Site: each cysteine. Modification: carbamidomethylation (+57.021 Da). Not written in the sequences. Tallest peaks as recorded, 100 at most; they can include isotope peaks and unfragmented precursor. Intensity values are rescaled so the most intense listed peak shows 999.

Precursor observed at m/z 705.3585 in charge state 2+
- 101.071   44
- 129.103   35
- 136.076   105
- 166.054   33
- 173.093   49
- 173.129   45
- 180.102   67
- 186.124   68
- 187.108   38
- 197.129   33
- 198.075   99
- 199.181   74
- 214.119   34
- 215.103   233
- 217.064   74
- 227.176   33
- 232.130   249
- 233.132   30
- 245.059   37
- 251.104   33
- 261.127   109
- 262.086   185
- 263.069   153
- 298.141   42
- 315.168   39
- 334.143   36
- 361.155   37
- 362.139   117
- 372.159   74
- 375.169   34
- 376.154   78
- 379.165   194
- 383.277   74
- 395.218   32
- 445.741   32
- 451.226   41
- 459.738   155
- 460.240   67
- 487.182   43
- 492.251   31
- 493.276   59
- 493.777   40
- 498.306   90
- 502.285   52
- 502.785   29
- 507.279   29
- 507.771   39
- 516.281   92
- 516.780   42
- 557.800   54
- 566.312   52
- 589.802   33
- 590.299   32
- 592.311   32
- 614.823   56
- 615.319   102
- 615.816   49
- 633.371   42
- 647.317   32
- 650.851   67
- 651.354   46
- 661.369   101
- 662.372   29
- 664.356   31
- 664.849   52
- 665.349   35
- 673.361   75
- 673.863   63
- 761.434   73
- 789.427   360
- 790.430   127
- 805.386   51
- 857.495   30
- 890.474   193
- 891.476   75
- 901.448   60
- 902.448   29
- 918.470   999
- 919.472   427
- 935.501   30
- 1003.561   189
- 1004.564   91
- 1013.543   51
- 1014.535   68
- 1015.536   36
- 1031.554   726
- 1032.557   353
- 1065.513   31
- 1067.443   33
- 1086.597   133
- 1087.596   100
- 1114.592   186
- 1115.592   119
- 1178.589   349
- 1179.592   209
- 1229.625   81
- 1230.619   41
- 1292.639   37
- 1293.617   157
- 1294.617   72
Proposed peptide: LLRDYQELM[Oxidation]NV
Chance of being right: 0.99
Calculated monoisotopic mass: 1408.7021 Da; Cleavages seen: 9 of 10; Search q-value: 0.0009; Termini: one end was not made by the enzyme; Order not fixed by the main ion series: none
Fragment ions: b7+ (918.47) | b8+ (1031.55) | b7+ M+1 (919.47) | b6+ (789.43) | b8+ M+1 (1032.56) | b9+ (1178.59) | y2+ (232.13) | y2-NH3+ (215.10) | b9+ M+1 (1179.59) | y3+ (379.17) | a7+ (890.47) | a8+ (1003.56) | b9-CH4SO+ (1114.59) | internal M[Oxidation]N (262.09) | b7++ (459.74) | b6+ M+1 (790.43) | b9-CH4SO+ M+1 (1115.59) | y3-NH3+ (362.14) | internal LM[Oxidation] (261.13) | imm. Y (136.08) | b5+ (661.37) | b8++ (516.28) | a8+ M+1 (1004.56) | b4+ (498.31) | parent-CH4SO++ (673.36) | a7+ M+1 (891.48) | b3+ (383.28) | a2+ (199.18) | a6+ (761.43) | b8-NH3+ (1014.54) | b7++ M+1 (460.24) | parent-CH4SO++ M+1 (673.86) | b7-NH3+ (901.45) | b8-H2O+ (1013.54) | imm. Q (101.07) | b8++ M+1 (516.78) | a5+ (633.37) | b7-NH3++ (451.23) | b8-NH3++ (507.77) | y3-CH4SO+ (315.17) | b10+ (1292.64) | y3-H2O+ (361.16) | b8-NH3+ M+1 (1015.54) | y2-H2O+ (214.12) | internal LM[Oxidation]N (375.17) | b9++ (589.80) | b2+ (227.18) | b6++ (395.22) | b9++ M+1 (590.30) | y4+ (492.25) | internal LM[Oxidation]-CO (233.13) | b8-H2O++ (507.28) | b7-NH3+ M+1 (902.45) | b5+ M+1 (662.37)

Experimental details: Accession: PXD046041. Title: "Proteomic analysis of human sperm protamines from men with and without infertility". The sample was sourced from Homo sapiens. The sample: material: sperm; extract: acid-extracted protamines, gel bands of protamine 1 and 2. The digestion used trypsin. Spectrometer: Orbitrap Fusion Lumos.